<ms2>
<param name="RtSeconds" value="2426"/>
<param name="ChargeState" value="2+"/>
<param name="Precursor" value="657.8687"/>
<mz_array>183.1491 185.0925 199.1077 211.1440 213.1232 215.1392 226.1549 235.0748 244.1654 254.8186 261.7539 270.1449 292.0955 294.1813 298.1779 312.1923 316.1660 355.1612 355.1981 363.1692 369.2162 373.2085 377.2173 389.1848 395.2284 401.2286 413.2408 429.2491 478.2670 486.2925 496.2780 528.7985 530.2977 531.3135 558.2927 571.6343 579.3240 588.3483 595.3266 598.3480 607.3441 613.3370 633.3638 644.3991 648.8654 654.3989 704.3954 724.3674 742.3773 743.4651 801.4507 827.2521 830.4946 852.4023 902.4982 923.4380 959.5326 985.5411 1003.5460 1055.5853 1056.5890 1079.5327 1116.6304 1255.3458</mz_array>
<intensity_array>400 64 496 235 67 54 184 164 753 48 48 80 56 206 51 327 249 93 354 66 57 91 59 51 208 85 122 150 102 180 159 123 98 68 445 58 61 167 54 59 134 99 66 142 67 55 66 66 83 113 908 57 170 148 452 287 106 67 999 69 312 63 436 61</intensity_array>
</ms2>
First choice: TPITTPAFIEPK
Posterior probability: 99%
PTMs: none
Cleavages seen: 10 of 11
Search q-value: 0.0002
Protein's organism: Chlorobaculum tepidum
Precursor neutral mass: 1313.723 Da
Assignments:
mz,ion
183.1491,internal PI-CO
199.1077,b2
211.1440,internal PI
215.1392,internal IT
226.1549,y2-H2O
244.1654,y2
270.1449,internal TPA
294.1813,b3-H2O
312.1923,b3
316.1660,internal PAF
355.1981,y3-H2O
373.2085,y3
395.2284,b4-H2O
401.2286,y7^2
413.2408,b4
429.2491,internal PAFI
486.2925,y4
496.2780,b5-H2O
558.2927,internal PAFIE
607.3441,y11^2
633.3638,y5
648.8654,precursor-H2O^2
704.3954,y6
801.4507,y7
902.4982,y8
985.5411,y9-H2O
1003.5460,y9
1116.6304,y10
Probably mixed in: M[Oxidation]SGVASWFQER, 2+, precursor 657.30. Ions: b2 235.0748, b3 292.0955, y6 852.4023, y7 923.4380, y9 1079.5327

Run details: The sample was prepared from Chlorobaculum tepidum TLS. Sample details: material: extracellular sulfur globules; time: 20 hours post incubation. The proteins were cleaved with trypsin. Dissociation method: HCD.